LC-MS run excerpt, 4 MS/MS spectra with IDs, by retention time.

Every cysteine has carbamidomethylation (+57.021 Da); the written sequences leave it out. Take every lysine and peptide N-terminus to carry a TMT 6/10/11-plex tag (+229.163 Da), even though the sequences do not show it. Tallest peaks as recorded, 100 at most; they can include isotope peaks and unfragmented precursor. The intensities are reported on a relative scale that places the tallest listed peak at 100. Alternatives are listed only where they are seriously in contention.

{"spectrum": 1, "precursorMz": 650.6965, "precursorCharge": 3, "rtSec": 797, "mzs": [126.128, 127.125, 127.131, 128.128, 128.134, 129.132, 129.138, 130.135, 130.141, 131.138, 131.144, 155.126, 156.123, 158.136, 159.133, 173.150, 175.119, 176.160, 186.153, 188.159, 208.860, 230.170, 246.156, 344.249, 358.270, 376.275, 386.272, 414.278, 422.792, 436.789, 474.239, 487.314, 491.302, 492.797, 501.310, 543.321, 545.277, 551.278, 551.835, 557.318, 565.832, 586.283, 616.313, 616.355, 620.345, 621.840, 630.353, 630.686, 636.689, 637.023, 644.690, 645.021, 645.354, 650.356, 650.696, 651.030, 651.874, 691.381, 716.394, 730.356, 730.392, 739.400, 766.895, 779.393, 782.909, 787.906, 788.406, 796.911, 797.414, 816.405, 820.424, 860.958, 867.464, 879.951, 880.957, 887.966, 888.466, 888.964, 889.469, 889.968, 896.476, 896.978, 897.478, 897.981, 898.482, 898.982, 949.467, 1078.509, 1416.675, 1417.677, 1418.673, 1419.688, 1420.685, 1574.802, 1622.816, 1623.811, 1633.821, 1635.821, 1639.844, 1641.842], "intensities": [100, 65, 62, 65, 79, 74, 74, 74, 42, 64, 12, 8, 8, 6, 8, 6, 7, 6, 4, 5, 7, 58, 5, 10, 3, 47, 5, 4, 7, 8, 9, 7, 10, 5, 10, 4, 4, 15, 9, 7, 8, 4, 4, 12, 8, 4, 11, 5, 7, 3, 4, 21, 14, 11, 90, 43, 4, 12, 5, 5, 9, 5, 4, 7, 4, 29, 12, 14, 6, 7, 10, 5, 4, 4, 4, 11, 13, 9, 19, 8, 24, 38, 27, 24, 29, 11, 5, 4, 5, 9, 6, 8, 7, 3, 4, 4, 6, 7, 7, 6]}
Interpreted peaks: 126.128 tag reporter, 127.125 tag reporter, 127.131 tag reporter, 128.128 tag reporter, 128.134 tag reporter, 129.132 tag reporter, 129.138 tag reporter, 130.135 tag reporter, 130.141 tag reporter, 131.138 tag reporter, 131.144 tag reporter, 230.170 intact tag, 246.156 y2++, 376.275 y1, 386.272 b1, 436.789 b3++, 491.302 y2, 492.797 b4-NH3++, 501.310 b4++, 557.318 b5-NH3++, 565.832 b5++, 620.345 y3, 621.840 b6-NH3++, 630.353 b6++, 644.690 prec-H2O+++, 645.021 prec-NH3+++, 645.354 prec-NH3+++ M+1, 650.696 prec+++, 651.030 prec+++ M+1, 691.381 y4, 730.392 b8++, 779.393 b9-NH3++, 782.909 y9++, 787.906 b9++, 788.406 b9++ M+1, 820.424 y5, 949.467 y6, 1078.509 y7, 1574.802 b9
Best match: RKEEEEAEDK
Conf.: 99%
Modifications: only the fixed ones | Protein's organism: Homo sapiens

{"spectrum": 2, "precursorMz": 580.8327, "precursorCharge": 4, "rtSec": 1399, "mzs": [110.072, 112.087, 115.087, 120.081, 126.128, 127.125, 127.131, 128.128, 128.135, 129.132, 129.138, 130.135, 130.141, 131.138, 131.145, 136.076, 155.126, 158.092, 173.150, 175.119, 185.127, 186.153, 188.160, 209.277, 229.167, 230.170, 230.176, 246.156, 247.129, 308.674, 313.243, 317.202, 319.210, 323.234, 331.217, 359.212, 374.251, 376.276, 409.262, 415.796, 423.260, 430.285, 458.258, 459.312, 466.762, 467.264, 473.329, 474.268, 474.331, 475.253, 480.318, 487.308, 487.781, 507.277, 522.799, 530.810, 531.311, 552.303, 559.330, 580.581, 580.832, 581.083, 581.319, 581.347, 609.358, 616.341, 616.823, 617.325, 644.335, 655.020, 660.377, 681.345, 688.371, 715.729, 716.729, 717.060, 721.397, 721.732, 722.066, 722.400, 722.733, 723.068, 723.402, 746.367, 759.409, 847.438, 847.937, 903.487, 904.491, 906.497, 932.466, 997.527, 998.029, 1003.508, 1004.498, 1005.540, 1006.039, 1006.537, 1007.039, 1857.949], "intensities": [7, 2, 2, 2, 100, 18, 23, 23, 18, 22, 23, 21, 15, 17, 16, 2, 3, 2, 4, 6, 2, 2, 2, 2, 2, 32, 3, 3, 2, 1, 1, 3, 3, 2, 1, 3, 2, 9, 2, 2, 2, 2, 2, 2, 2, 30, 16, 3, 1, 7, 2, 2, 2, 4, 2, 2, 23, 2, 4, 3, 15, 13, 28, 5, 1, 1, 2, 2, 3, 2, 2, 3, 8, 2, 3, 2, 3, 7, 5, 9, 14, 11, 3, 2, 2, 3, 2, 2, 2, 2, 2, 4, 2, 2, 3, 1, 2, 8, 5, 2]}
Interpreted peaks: 126.128 tag reporter, 127.125 tag reporter, 127.131 tag reporter, 128.128 tag reporter, 128.135 tag reporter, 129.132 tag reporter, 129.138 tag reporter, 130.135 tag reporter, 130.141 tag reporter, 131.138 tag reporter, 131.145 tag reporter, 230.170 intact tag, 331.217 a1, 359.212 b1, 376.276 y1, 415.796 y3++, 423.260 b3++, 473.329 y2, 474.331 y2 M+1, 480.318 y4++, 487.781 b4++, 552.303 b5++, 580.832 prec++++, 581.083 prec++++ M+1, 609.358 y6++, 616.823 b6++, 617.325 b6++ M+1, 681.345 b7++
Best match: EKEEEEEEKPK
Conf.: 90%
Modifications: only the fixed ones | Protein's organism: Homo sapiens

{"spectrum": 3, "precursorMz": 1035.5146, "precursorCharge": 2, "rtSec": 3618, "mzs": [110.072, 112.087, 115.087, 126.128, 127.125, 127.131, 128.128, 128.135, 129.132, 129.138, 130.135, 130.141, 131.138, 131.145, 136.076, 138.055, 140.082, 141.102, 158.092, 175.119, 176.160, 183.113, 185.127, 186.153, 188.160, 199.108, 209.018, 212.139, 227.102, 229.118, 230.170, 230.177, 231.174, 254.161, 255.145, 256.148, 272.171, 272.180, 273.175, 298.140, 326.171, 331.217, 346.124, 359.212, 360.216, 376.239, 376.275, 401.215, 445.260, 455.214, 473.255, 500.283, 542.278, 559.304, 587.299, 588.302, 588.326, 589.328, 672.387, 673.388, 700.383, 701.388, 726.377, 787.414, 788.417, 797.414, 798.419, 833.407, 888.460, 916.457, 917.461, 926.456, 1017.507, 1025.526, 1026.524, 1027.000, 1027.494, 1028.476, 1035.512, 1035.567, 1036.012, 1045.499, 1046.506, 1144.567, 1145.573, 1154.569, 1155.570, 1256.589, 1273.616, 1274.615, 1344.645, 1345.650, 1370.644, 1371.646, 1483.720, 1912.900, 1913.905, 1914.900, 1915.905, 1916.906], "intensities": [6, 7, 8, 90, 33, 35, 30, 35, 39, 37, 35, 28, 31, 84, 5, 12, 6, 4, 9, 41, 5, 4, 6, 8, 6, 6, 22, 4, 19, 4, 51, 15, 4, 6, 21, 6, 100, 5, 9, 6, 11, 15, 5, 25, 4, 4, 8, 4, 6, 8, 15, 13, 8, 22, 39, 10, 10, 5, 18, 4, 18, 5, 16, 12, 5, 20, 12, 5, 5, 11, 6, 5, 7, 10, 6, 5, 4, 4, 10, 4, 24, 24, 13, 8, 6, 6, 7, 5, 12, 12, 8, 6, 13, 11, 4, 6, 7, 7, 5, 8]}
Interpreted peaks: 112.087 imm R-NH3, 126.128 tag reporter, 127.125 tag reporter, 127.131 tag reporter, 128.128 tag reporter, 128.135 tag reporter, 129.132 tag reporter, 129.138 tag reporter, 130.135 tag reporter, 130.141 tag reporter, 131.138 tag reporter, 131.145 tag reporter, 158.092 y1-NH3, 175.119 y1, 199.108 internal PE-CO, 227.102 internal PE, 229.118 internal EV, 230.170 intact tag, 231.174 intact tag M+1, 254.161 y2-H2O, 255.145 y2-NH3, 256.148 y2-NH3 M+1, 272.171 y2, 273.175 y2 M+1, 298.140 internal EAP, 326.171 internal PEV, 331.217 a1, 346.124 internal SEE, 359.212 b1, 360.216 b1 M+1, 401.215 y3, 445.260 a2, 455.214 y8-NH3++, 473.255 b2, 500.283 y4, 559.304 a3, 587.299 b3, 588.302 b3 M+1, 672.387 a4, 673.388 a4 M+1, 700.383 b4, 701.388 b4 M+1, 726.377 y6, 787.414 b5, 788.417 b5 M+1, 797.414 y7, 798.419 y7 M+1, 888.460 a6, 916.457 b6, 917.461 b6 M+1, 926.456 y8, 1017.507 a7, 1025.526 y9, 1026.524 y9 M+1, 1027.000 prec-NH3++, 1027.494 prec-NH3++ M+1, 1028.476 b7-NH3, 1035.512 prec++, 1045.499 b7, 1046.506 b7 M+1, 1144.567 b8, 1145.573 b8 M+1, 1154.569 y10, 1155.570 y10 M+1, 1256.589 b9-NH3, 1273.616 b9, 1274.615 b9 M+1, 1344.645 b10, 1345.650 b10 M+1, 1370.644 y12, 1371.646 y12 M+1, 1483.720 y13
Best match: ENNISEEVEAPEVEPR
Conf.: 99%
Modifications: only the fixed ones | Protein's organism: Homo sapiens

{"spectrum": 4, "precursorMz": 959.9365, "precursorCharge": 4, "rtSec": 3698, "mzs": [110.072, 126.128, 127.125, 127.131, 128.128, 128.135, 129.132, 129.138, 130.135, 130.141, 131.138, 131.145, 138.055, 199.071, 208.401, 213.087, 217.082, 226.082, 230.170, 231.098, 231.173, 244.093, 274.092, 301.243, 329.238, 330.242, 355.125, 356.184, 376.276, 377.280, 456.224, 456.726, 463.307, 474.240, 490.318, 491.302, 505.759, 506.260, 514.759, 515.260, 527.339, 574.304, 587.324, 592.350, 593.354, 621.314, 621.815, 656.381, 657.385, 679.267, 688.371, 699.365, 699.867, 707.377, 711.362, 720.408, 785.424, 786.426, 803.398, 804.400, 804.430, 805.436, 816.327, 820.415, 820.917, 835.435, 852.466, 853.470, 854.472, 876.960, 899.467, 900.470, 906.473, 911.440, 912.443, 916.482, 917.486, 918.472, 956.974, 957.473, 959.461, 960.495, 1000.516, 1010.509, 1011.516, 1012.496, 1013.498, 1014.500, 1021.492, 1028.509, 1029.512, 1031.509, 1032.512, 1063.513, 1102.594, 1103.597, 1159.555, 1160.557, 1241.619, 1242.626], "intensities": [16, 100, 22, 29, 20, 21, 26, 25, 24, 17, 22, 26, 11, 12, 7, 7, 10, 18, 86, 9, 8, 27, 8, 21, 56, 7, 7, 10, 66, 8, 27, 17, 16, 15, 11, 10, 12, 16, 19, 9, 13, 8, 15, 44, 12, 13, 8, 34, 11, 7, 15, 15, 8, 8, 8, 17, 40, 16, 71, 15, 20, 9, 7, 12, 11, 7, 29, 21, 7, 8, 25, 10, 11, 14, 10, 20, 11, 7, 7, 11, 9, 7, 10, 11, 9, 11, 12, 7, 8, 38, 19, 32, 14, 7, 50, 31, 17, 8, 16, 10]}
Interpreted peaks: 126.128 tag reporter, 127.125 tag reporter, 127.131 tag reporter, 128.128 tag reporter, 128.135 tag reporter, 129.132 tag reporter, 129.138 tag reporter, 130.135 tag reporter, 130.141 tag reporter, 131.138 tag reporter, 131.145 tag reporter, 230.170 intact tag, 231.173 intact tag M+1, 301.243 a1, 329.238 b1, 330.242 b1 M+1, 376.276 y1, 377.280 y1 M+1, 491.302 y2, 527.339 b3, 592.350 y3, 593.354 y3 M+1, 621.314 y9++, 621.815 y9++ M+1, 656.381 b4, 657.385 b4 M+1, 699.365 y10++, 699.867 y10++ M+1, 707.377 y4, 785.424 b5, 786.426 b5 M+1, 804.430 y5, 805.436 y5 M+1, 820.415 y12++, 820.917 y12++ M+1, 876.960 y13++, 899.467 b6, 900.470 b6 M+1, 918.472 y6, 956.974 y14++, 957.473 y14++ M+1, 1000.516 a7, 1012.496 y15-H2O++, 1021.492 y15++, 1028.509 b7, 1029.512 b7 M+1, 1159.555 b8, 1160.557 b8 M+1, 1241.619 y9, 1242.626 y9 M+1
Best match: VPTEENEMSSEADM(ox)ECLNQRPPENPDTDK
Conf.: 95%
Modifications: oxidation on M14 | Protein's organism: Homo sapiens

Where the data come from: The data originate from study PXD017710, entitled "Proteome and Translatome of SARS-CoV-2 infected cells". The sample was taken from Homo sapiens. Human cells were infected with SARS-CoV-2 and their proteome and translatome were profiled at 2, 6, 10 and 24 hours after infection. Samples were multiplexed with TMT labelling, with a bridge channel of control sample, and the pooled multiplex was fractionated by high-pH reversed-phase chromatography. Experimental condition: run type: fraction series; material: cells; fraction: 1. The proteins were cleaved with trypsin. Acquisition: HCD on Q Exactive HF.